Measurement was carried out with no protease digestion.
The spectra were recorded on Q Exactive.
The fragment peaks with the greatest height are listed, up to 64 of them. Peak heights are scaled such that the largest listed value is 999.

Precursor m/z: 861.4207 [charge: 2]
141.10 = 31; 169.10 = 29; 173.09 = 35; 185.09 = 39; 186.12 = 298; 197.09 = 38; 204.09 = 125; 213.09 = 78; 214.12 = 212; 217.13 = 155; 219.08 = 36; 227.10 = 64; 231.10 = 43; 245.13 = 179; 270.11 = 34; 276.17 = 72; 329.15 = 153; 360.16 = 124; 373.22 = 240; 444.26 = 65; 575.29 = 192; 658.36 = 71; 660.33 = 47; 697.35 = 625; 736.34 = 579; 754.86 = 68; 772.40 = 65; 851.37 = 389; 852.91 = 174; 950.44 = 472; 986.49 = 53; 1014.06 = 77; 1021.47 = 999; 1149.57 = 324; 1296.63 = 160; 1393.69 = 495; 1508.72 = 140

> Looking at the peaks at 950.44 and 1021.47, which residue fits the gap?
Observed difference: 71.03. Matching residue: alanine (A). Residue mass: 71.04.

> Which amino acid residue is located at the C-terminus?
Glycine, symbol G.

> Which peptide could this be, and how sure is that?
#1 NVDPFKAVDTNRASMG, confident, 99%

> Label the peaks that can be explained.
185.09	int. DP-CO
186.12	a2
197.09	b2-NH3
213.09	int. DP
214.12	b2
217.13	int. PF-CO
219.08	int. SM
245.13	int. PF
276.17	int. FK
329.15	b3
360.16	int. DPF
373.22	int. PFK
444.26	int. PFKA
575.29	y11^2+
658.36	int. PFKAVD
697.35	y13^2+
736.34	y7
754.86	y14^2+
772.40	b7
851.37	y8
852.91	p-NH3^2+
950.44	y9
986.49	b9
1021.47	y10
1149.57	y11
1296.63	y12
1393.69	y13
1508.72	y14

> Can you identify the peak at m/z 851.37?
For m/z 851.37, the assignment is y8: the last 8 residues (DTNRASMG), charge 1+.